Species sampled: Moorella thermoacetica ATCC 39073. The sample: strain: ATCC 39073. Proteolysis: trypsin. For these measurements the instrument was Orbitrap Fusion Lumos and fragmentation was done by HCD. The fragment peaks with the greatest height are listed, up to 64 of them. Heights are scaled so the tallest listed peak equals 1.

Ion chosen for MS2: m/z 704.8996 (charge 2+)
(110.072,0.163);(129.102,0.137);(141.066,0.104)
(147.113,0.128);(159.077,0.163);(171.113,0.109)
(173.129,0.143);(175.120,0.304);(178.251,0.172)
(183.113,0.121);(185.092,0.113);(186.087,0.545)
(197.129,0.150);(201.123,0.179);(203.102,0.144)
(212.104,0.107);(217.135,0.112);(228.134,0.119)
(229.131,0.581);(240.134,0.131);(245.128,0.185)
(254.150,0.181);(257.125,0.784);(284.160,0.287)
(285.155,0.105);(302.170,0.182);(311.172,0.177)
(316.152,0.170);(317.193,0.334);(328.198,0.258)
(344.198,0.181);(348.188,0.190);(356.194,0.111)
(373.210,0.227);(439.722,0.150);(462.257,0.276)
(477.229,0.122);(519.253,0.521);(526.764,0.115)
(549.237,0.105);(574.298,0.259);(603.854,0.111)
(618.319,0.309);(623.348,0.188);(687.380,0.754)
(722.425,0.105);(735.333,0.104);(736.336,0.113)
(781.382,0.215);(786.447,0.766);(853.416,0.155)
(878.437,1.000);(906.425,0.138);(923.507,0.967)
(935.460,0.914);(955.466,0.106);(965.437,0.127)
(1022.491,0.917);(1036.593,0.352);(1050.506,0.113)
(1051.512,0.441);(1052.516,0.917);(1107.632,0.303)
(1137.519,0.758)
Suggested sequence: TTVALHVIAEAQR - 99%
Monoisotopic mass: 1407.7834 Da
Precursor mass error: +0.9 ppm
Bonds covered: 8 of 12
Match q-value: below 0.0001
Order not fixed by the main ion series: A9-Q12
What each peak is:
110.072  imm(H)
175.120  y(1)
185.092  b(2)-H2O
203.102  b(2)
284.160  b(3)-H2O
302.170  b(3)
344.198  y(6)++
373.210  b(4)
462.257  y(8)++
574.298  y(5)
603.854  y(11)++
623.348  b(6)
687.380  y(6)
722.425  b(7)
786.447  y(7)
923.507  y(8)
1036.593  y(9)
1107.632  y(10)